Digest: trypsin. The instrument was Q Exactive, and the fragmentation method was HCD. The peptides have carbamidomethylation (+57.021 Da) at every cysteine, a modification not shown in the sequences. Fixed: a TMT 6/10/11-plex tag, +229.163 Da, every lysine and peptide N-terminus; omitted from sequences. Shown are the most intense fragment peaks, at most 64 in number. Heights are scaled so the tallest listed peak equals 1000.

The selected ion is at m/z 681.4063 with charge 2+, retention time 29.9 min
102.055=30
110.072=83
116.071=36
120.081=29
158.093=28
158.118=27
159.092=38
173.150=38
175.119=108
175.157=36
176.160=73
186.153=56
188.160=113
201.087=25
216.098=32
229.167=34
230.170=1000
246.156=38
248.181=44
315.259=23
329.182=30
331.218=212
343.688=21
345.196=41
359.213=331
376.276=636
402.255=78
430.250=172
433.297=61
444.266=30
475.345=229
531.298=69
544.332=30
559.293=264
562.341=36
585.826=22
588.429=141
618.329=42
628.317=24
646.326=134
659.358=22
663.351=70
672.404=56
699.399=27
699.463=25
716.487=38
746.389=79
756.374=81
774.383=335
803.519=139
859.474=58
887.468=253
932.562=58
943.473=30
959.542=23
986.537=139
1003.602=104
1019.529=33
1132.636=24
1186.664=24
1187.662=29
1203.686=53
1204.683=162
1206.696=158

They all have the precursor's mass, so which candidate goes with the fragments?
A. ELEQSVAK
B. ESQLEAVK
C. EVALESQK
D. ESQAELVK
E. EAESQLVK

E, peptide EAESQLVK.

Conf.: near certain, 99%
Peaks accounted for: 376.276 y1, 475.345 y2, 588.429 y3, 716.487 y4, 803.519 y5, 932.562 y6, 1003.602 y7, 359.213 b1, 430.250 b2, 559.293 b3, 646.326 b4, 774.383 b5, 887.468 b6, 986.537 b7, 699.463 y4-NH3, 628.317 b4-H2O, 756.374 b5-H2O, 331.218 a1, 402.255 a2, 531.298 a3, 618.329 a4, 746.389 a5, 859.474 a6, 672.404 prec-H2O^2, 201.087 AE internal, 216.098 SQ internal, 329.182 SQL internal, 102.055 E immonium, 230.170 intact tag